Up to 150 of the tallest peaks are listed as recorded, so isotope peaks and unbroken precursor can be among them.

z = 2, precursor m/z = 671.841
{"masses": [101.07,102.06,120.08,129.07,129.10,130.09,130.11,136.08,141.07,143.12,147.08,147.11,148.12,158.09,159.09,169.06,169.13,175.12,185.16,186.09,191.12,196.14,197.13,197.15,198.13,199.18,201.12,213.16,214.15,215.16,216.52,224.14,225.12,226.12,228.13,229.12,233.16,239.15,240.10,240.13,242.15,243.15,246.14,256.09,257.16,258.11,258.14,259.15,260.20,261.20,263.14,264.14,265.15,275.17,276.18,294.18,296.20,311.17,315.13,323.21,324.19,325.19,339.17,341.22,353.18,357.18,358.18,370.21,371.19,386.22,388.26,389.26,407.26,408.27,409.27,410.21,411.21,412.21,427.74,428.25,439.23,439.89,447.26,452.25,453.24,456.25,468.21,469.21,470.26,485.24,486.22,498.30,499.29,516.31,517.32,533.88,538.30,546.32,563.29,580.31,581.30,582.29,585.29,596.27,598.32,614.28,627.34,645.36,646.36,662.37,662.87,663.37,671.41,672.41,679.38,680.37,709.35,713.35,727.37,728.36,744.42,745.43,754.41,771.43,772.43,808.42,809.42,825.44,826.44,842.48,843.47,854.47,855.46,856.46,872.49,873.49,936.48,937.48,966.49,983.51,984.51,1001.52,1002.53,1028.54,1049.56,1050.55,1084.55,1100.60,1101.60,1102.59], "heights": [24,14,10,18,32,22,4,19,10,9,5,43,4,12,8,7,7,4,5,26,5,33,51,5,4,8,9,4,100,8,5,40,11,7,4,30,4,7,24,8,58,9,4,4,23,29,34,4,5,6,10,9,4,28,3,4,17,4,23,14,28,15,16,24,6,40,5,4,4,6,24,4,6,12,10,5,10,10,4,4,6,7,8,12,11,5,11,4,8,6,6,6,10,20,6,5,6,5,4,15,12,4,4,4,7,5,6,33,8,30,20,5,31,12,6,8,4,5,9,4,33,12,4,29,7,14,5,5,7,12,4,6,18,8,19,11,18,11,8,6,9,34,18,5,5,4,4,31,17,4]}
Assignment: NAEWAPQVNVSK [probable]
Calculated mass: 1341.6677 Da; Share of listed intensity explained: 15%; Cleavages seen: 7 of 11; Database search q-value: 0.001; Protein match: Large ribosomal subunit protein uL15/eL18 domain-containing protein (H312_02214, A0A059EZA4); Taxon: Anncaliia algerae; Stretches of unproven order: N1-A2, P6-Q7, N9-S11
Fragment matches: 101.07 (imm Q), 102.06 (imm E), 129.10 (y1-H2O), 130.09 (y1-NH3), 130.11 (y1-H2O iso1), 147.11 (y1), 148.12 (y1 iso1), 158.09 (a2), 159.09 (imm W), 169.06 (b2-NH3), 186.09 (b2), 315.13 (b3), 386.22 (y7²⁺), 447.26 (y4), 546.32 (y5), 754.41 (y7-NH3), 771.43 (y7), 772.43 (y7 iso1), 825.44 (y8-NH3), 842.48 (y8), 1028.54 (y9)

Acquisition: The sample analysed here came from Anncaliia algerae. Conditions of this sample: material: purified polar tubes from germinated spores; extract: 2.5% SDS extract. The proteins were cleaved with trypsin. Fragment spectra were generated by HCD and measured on Q Exactive HF.